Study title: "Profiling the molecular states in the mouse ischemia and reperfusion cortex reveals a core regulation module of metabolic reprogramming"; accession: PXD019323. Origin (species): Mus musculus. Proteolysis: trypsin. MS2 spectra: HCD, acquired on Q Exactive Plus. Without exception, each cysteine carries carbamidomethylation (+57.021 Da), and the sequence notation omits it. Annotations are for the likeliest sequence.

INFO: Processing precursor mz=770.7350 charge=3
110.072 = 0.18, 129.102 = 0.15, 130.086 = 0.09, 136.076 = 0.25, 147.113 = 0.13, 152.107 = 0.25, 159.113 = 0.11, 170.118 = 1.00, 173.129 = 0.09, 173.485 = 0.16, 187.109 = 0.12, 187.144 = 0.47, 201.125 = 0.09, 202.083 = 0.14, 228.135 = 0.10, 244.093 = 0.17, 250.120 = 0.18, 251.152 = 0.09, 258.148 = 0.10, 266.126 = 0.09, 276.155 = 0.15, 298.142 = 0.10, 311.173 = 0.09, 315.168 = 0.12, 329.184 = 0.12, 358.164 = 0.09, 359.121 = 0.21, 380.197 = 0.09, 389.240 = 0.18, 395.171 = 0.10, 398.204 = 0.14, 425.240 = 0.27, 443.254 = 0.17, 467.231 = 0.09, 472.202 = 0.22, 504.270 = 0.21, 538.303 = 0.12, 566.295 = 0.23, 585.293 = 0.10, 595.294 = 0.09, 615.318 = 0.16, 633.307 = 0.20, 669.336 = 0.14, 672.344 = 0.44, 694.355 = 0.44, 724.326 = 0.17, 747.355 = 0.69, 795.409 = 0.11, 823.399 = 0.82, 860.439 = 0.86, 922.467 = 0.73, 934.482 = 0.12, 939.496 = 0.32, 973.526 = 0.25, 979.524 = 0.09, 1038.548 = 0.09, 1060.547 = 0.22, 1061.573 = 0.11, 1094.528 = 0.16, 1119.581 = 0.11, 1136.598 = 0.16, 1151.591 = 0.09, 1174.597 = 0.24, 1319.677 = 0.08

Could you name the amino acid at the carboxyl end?
K = lysine.

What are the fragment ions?
y1 = 147.11, y2 = 276.16, y3 = 389.24, y4 = 504.27, y5 = 633.31, y6 = 747.36, y7 = 860.44, y8 = 973.53, y9 = 1060.55, y10 = 1174.60, b2 = 187.11, b5 = 566.30, b6 = 694.36, b7 = 823.40, b8 = 922.47, b9 = 1136.60, b11(2+) = 669.34, y1-H2O = 129.10, y1-NH3 = 130.09, y2-H2O = 258.15, b3-H2O = 298.14, b9-NH3 = 1119.58, b11-H2O = 1319.68, a2 = 159.11, a5 = 538.30, int(SL-CO) = 173.13, int(SL) = 201.13, int(NS) = 202.08, int(LN) = 228.14, int(NE) = 244.09, int(LH) = 251.15, int(HQ) = 266.13, int(NSL) = 315.17, int(K[hydroxyisobutyryl]N) = 329.18, int(EDL) = 358.16, int(NED) = 359.12, int(ELH) = 380.20, int(HQE) = 395.17, int(EVK[hydroxyisobutyryl]-H2O) = 425.24, int(EVK[hydroxyisobutyryl]) = 443.25, int(LNED) = 472.20, imm H = 110.07

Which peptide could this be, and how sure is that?
VSELHQEVK[hydroxyisobutyryl]NSLLNEDLEK
Probability correct: 0.90